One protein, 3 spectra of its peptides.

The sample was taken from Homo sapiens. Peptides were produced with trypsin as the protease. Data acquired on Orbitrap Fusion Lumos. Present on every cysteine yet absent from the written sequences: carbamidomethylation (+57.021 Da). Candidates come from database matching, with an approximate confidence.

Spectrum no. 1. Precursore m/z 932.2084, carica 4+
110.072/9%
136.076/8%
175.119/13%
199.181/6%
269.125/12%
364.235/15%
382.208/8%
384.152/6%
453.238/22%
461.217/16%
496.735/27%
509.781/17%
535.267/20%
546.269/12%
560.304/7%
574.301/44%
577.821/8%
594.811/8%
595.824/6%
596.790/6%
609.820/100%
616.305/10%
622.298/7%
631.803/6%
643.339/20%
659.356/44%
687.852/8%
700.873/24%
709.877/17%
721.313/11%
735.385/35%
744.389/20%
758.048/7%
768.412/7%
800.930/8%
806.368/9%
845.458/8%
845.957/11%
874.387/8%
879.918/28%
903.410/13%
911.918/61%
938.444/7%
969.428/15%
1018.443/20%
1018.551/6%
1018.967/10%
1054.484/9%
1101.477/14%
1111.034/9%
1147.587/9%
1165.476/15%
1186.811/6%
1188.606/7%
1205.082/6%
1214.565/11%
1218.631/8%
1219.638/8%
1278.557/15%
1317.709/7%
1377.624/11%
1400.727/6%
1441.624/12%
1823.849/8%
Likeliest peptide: LIHSM(+15.99)VAHLEAVTSLAVDPNGLYLM(+15.99)SGSHDCSIR, very high
Explained peaks: imm H 110.072, imm Y 136.076, y1 175.119, a2 199.181, int. PNG 269.125, b3 364.235, int. PNGL 382.208, int. DPNG 384.152, b8++ 453.238, b9++ 509.781, y4 535.267, b10++ 574.301, b11++ 609.820, b12++ 659.356, b13-H2O++ 700.873, b13++ 709.877, y12++ 721.313, b14-H2O++ 744.389, b7 768.412, b15-H2O++ 800.930, y14++ 806.368, b16++ 845.458, b16++ isotope 845.957, y7 874.387, y16-CH4SO++ 879.918, y16++ 911.918, y17++ 969.428, y9 1018.443, b9 1018.551, y18++ 1018.967, y19++ 1054.484, y10-CH4SO 1101.477, y20++ 1111.034, b10 1147.587, y10 1165.476, y11-CH4SO 1214.565, b11 1218.631, b11 isotope 1219.638, y11 1278.557, b12 1317.709, y12-CH4SO 1377.624, b13-H2O 1400.727, y12 1441.624

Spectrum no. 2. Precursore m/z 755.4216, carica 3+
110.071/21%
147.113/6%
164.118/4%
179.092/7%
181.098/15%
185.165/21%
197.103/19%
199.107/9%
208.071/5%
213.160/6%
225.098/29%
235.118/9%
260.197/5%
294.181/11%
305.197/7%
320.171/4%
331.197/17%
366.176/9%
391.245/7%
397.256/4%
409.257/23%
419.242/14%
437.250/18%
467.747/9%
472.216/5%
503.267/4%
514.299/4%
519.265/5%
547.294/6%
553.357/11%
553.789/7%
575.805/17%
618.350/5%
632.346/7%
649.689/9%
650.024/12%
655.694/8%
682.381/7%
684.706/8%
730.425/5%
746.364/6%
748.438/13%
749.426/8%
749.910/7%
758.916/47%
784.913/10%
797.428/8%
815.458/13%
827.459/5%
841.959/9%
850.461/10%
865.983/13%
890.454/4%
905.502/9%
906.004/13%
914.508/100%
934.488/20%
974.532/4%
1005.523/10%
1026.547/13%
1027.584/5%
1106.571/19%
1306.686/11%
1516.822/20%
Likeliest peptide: VISHPTLPISITAHEDRHIK, very high
Explained peaks: imm H 110.071, y1 147.113, int. PT-H2O 181.098, a2 185.165, int. SH-CO 197.103, int. PT 199.107, b2 213.160, int. SH 225.098, int. HP 235.118, y2 260.197, y3 397.256, a4 409.257, b4-H2O 419.242, b4 437.250, y7++ 467.747, y8++ 503.267, b10-H2O++ 514.299, y4 553.357, y9++ 553.789, y17+++ 655.694, y18+++ 684.706, b7-H2O 730.425, b7 748.438, y13-H2O++ 749.910, y13++ 758.916, y6 797.428, y14++ 815.458, y15++ 865.983, y16-H2O++ 905.502, y16-H2O++ isotope 906.004, y16++ 914.508, y7 934.488, y17-NH3++ 974.532, y8 1005.523, y18++ 1026.547, y9 1106.571, y11 1306.686, y13 1516.822

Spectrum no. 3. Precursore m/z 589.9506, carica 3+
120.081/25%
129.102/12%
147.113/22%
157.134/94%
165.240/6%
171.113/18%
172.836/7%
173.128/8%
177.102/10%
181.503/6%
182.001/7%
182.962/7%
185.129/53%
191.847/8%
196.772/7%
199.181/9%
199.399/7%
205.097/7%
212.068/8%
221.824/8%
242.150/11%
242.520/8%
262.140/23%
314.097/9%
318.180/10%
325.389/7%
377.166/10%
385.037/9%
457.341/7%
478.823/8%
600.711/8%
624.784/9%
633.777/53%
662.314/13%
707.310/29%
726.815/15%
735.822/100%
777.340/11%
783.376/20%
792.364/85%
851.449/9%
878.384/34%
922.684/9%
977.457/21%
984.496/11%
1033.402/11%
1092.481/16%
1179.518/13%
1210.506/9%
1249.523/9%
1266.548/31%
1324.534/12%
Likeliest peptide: ALLGFSSDVTDREDDK, very high
Explained peaks: imm F 120.081, y1-H2O 129.102, y1 147.113, a2 157.134, int. LG 171.113, int. GF-CO 177.102, b2 185.129, int. GF 205.097, y2 262.140, int. LGF 318.180, y3 377.166, y11++ 633.777, y5 662.314, y12++ 707.310, y13-H2O++ 726.815, y13++ 735.822, y6 777.340, y14++ 792.364, y7 878.384, y8 977.457, y9 1092.481, y10 1179.518, y11-NH3 1249.523, y11 1266.548

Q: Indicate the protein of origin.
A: Striatin (STRN, O43815).

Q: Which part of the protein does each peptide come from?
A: ALLGFSSDVTDREDDK (185-200), VISHPTLPISITAHEDRHIK (670-689), LIHSMVAHLEAVTSLAVDPNGLYLMSGSHDCSIR (698-731).

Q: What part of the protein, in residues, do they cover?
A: 9% of the protein: 70 of 780 residues.